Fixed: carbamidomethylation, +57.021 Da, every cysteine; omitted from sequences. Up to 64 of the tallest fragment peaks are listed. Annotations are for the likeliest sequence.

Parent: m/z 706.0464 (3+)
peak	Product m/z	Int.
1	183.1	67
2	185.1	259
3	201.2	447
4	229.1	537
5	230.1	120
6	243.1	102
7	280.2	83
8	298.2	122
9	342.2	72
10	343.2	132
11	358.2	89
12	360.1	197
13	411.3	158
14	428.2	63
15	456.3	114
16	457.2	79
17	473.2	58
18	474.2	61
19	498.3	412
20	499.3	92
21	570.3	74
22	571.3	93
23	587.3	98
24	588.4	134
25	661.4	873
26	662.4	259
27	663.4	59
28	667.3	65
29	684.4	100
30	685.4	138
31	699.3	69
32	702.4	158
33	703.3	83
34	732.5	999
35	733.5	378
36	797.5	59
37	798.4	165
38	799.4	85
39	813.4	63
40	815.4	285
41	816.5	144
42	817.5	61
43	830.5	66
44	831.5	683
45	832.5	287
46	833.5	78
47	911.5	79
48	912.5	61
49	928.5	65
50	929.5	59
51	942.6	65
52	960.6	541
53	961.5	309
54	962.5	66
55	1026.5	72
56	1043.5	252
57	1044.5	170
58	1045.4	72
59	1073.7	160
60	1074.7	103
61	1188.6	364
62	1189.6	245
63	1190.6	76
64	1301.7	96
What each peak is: {"y1 +R[Label:13C(6)15N(4)]": 185.1, "y2 +L": 298.2, "y3 +L": 411.3, "y4 +S": 498.3, "y5 +Y": 661.4, "y6 +A": 732.5, "y7 +V": 831.5, "y8 +E": 960.6, "y9 +I": 1073.7, "y10 +D": 1188.6, "y11 +L": 1301.7, "b2 +VE": 229.1, "b3 +M": 360.1, "b4 +L": 473.2, "b5 +D": 588.4, "b6 +N": 702.4, "b7 +L": 815.4, "b8 +L": 928.5, "b9 +D": 1043.5, "y2-H2O": 280.2, "y8-H2O": 942.6, "b3-H2O": 342.2, "b5-NH3": 571.3, "b6-NH3": 685.4, "b7-H2O": 797.5, "b7-NH3": 798.4, "b8-NH3": 911.5, "b9-NH3": 1026.5, "a2": 201.2, "y4 13C": 499.3, "y5 13C": 662.4, "b6 13C": 703.3, "y6 13C": 733.5, "b7-NH3 13C": 799.4, "b7 13C": 816.5, "y7 13C": 832.5, "y8 13C": 961.5, "b9 13C": 1044.5, "y9 13C": 1074.7, "y10 13C": 1189.6}
Sequences that fit: {"VEMLDNLLDIEVAYSLLR[Label:13C(6)15N(4)]": "99%"}
Calculated monoisotopic mass: 2115.1161 Da
Precursor mass error: +0.6 ppm
Share of listed intensity explained: 84%
Bonds covered: 16 of 17

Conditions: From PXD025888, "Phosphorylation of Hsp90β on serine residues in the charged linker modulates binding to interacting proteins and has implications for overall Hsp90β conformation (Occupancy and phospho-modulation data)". organism=Homo sapiens. Tandem mass spectra were obtained on Orbitrap Fusion. Fragment m/z values are accurate only to about 0.5.